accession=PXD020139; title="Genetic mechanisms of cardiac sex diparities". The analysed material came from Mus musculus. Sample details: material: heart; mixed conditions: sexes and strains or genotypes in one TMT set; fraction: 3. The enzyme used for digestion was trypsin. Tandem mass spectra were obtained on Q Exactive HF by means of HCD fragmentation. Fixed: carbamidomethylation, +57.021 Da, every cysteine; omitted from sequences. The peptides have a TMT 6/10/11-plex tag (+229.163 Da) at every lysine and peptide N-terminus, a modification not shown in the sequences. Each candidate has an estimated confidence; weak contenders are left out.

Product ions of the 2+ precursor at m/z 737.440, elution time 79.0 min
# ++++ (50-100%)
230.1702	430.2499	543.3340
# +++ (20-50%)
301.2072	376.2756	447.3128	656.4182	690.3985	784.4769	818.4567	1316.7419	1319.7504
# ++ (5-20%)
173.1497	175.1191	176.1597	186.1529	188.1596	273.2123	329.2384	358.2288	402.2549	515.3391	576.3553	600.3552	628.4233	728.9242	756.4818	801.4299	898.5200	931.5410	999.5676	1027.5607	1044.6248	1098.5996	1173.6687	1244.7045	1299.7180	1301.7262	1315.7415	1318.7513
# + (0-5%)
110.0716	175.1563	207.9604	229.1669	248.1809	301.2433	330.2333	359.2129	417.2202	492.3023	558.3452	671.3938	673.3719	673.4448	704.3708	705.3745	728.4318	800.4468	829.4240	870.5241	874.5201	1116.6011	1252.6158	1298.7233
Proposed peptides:
1. AELLQNEAK: 0.99
Molecular formula: C59[13C]8H114N14[15N]2O20
Share of listed intensity explained: 76%
Backbone bonds with an ion: 8 of 8
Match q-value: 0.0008
Taxon: Mus musculus
Order taken from the database: none
Identified fragments: 230.1702 cleaved tag, 273.2123 a1+, 301.2072 b1+, 376.2756 y1+, 402.2549 a2+, 430.2499 b2+, 447.3128 y2+, 515.3391 a3+, 543.3340 b3+, 558.3452 y3-H2O+, 576.3553 y3+, 628.4233 a4+, 656.4182 b4+, 673.3719 y4-NH3+, 690.3985 y4+, 728.4318 p-H2O++, 728.9242 p-NH3++, 756.4818 a5+, 784.4769 b5+, 800.4468 y5-H2O+, 801.4299 y5-NH3+, 818.4567 y5+, 870.5241 a6+, 898.5200 b6+, 931.5410 y6+, 999.5676 a7+, 1027.5607 b7+, 1044.6248 y7+, 1098.5996 b8+, 1173.6687 y8+